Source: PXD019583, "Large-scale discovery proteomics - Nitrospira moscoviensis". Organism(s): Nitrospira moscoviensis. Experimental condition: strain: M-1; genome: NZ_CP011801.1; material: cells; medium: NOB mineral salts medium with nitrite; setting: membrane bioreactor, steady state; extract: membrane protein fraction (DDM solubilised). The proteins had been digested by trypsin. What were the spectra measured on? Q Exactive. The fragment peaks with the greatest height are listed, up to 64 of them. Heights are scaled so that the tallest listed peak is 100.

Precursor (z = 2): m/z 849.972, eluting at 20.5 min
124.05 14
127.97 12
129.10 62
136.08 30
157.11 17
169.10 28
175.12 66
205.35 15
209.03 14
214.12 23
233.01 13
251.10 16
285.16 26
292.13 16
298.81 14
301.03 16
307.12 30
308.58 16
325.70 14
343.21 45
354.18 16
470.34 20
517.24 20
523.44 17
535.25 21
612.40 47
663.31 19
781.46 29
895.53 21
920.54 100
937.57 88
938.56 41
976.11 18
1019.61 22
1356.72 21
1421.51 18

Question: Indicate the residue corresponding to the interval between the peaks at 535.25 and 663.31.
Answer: The separation is 128.06, consistent with glutamine (Q) at residue mass 128.06.

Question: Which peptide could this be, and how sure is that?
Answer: VGGASYQVPVEIRPAR
Probability correct: 99%

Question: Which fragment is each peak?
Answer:
* 920.54 = y8-NH3
* 937.57 = y8
* 175.12 = y1
* 129.10 = a2
* 612.40 = y5
* 343.21 = y3
* 136.08 = immonium Y
* 169.10 = int. PA
* 285.16 = b4
* 214.12 = b3
* 1019.61 = y9-NH3
* 1356.72 = b13
* 535.25 = b6
* 517.24 = b6-H2O
* 663.31 = b7
* 157.11 = y1-H2O
* 292.13 = int. YQ
* 354.18 = b5-H2O
* 251.10 = int. SY